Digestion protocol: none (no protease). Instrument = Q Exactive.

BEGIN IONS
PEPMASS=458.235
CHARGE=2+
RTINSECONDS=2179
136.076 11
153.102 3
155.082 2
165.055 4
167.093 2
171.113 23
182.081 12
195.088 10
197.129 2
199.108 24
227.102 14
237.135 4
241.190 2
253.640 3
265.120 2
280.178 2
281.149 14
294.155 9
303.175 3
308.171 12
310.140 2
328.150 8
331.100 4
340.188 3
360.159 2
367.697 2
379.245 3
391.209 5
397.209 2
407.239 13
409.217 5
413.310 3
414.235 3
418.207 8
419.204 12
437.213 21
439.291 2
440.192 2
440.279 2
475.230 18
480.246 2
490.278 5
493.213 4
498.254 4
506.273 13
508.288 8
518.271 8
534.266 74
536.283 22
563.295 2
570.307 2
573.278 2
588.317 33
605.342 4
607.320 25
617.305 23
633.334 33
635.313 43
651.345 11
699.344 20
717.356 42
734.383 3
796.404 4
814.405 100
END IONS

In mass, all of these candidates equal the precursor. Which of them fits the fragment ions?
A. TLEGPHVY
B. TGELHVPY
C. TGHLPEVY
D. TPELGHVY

Which one? D, TPELGHVY. Matched fragment ions of the b and y series: 8 for A, 4 for B, 9 for C and 13 for D.

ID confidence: 0.99
Annotation:
* 814.41 = y7
* 534.27 = int. PELGH
* 635.31 = b6
* 717.36 = y6
* 633.33 = int. PELGHV
* 588.32 = y5
* 607.32 = a6
* 199.11 = b2
* 171.11 = a2
* 617.31 = b6-H2O
* 437.21 = int. ELGH
* 699.34 = y6-H2O
* 475.23 = y4
* 227.10 = int. PE
* 281.15 = y2
* 407.24 = int. LGHV
* 182.08 = y1
* 308.17 = int. LGH
* 136.08 = imm Y
* 195.09 = int. GH
* 294.16 = int. GHV
* 418.21 = y3
* 328.15 = b3
* 498.25 = b5
* 237.14 = int. HV
* 796.40 = y7-H2O
* 340.19 = int. PEL
* 734.38 = b7
* 480.25 = b5-H2O
* 310.14 = b3-H2O
* 167.09 = int. GH-CO
* 397.21 = int. PELG
* 367.70 = b7^2